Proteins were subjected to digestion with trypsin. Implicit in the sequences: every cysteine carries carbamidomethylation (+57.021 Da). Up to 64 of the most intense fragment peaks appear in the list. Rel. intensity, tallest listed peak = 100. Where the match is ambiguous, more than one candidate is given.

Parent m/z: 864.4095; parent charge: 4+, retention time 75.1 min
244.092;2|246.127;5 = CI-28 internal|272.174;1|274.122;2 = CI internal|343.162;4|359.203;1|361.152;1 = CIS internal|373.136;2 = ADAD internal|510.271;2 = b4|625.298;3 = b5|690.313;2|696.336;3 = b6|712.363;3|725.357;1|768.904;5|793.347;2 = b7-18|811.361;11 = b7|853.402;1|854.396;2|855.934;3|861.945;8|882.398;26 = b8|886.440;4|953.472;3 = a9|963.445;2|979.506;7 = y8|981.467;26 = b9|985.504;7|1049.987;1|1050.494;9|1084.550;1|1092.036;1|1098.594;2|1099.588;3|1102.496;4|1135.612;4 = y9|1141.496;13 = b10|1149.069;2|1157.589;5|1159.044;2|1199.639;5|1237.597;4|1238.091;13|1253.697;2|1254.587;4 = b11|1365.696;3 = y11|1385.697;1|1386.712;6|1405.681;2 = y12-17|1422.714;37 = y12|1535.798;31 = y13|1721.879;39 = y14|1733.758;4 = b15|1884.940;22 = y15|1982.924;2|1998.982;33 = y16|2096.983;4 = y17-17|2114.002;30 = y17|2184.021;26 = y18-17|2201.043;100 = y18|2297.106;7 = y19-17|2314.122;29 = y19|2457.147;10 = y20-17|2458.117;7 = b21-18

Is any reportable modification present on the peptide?
Modifications to report: none.

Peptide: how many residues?
The peptide is 29 residues long.

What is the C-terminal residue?
It is arginine (R).

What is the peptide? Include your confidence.
KYFADADAVCISDNYWLGTERPCLTYGLR - 0.99
Probable co-eluting peptide: QDVWTIVNEAAAASPR [z=2] - b2 244.092, y2 272.174, b3 343.162, y3 359.203, y9 886.440, y10 985.504, y11 1098.594, y12 1199.639